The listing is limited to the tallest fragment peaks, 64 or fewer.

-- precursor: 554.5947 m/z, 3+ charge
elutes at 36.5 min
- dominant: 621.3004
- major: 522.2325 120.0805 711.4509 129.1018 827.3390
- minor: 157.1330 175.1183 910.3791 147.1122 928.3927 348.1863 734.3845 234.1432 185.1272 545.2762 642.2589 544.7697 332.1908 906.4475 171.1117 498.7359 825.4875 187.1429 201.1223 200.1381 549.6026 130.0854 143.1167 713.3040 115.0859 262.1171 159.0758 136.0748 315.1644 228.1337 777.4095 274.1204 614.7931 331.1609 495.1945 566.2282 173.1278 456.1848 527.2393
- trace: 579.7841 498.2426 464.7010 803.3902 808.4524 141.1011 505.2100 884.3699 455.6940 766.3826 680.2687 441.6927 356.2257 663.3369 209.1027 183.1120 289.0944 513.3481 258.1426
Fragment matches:
mz,ion
147.11,y1
234.14,y2
348.19,y3
522.23,y4
621.30,y5
734.38,y6
262.12,b2
527.24,b5
642.26,b6
713.30,b7
827.34,b8
928.39,b9
464.70,b9(2+)
129.10,y1-H2O
130.09,y1-NH3
331.16,y3-NH3
505.21,y4-NH3
910.38,b9-H2O
455.69,b9-H2O(2+)
456.18,b9-NH3(2+)
209.10,internal AH
274.12,internal VC[Propionamide]
289.09,internal C[Propionamide]N
120.08,immonium F
Rank 1: FNAHGDANTIVC[Propionamide]NSK (very high)
Formula: C69H108N22O24S; Error: -0.3 ppm; Share of listed intensity explained: 54%; Backbone bonds with an ion: 11 of 14; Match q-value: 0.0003; Source protein: Galectin-1 (LGALS1, P09382); Position in protein: 50-64; Species: Homo sapiens; Neutral mass: 1660.762 Da

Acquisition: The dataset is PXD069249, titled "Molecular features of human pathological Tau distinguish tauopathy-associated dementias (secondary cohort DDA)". The sample analysed here came from Homo sapiens. The protease used was trypsin. Instrument: Q Exactive HF (fragmentation by HCD).